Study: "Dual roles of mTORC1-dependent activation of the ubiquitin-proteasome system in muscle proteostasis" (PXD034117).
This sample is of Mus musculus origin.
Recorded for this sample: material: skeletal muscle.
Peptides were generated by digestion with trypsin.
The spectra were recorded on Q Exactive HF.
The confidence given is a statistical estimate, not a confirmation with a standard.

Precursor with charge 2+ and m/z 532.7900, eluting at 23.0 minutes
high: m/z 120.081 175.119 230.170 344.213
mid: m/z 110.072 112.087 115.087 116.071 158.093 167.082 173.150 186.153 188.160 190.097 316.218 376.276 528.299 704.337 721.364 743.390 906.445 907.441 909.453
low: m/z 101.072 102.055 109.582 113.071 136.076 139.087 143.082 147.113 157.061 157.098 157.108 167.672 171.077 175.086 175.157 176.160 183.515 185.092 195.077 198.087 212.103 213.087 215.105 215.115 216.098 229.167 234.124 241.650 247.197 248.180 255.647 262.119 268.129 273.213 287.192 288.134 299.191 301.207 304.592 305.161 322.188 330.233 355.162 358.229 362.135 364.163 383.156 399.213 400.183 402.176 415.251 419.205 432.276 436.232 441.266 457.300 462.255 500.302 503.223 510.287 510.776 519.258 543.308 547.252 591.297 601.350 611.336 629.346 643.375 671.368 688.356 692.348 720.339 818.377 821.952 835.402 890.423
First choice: (+229.16)-NPSTNFR, probability 0.99
Monoisotopic mass: 1063.5613 Da | Intensity explained: 57% | Bonds covered: 6 of 6 | Protein's organism: Mus musculus | Precursor neutral mass: 1063.565 Da
Assigned peaks: 112.087: imm R-NH3, 120.081: imm F, 157.108: y1-H2O, 158.093: y1-NH3, 175.119: y1, 230.170: tag ion, 305.161: y2-NH3, 316.218: a1, 322.188: y2, 344.213: b1, 400.183: int(PSTN), 419.205: y3-NH3, 436.232: y3, 441.266: b2, 500.302: a3, 510.287: b3-H2O, 528.299: b3, 547.252: int(PSTNF), 601.350: a4, 611.336: b4-H2O, 629.346: b4, 704.337: y6-NH3, 721.364: y6, 743.390: b5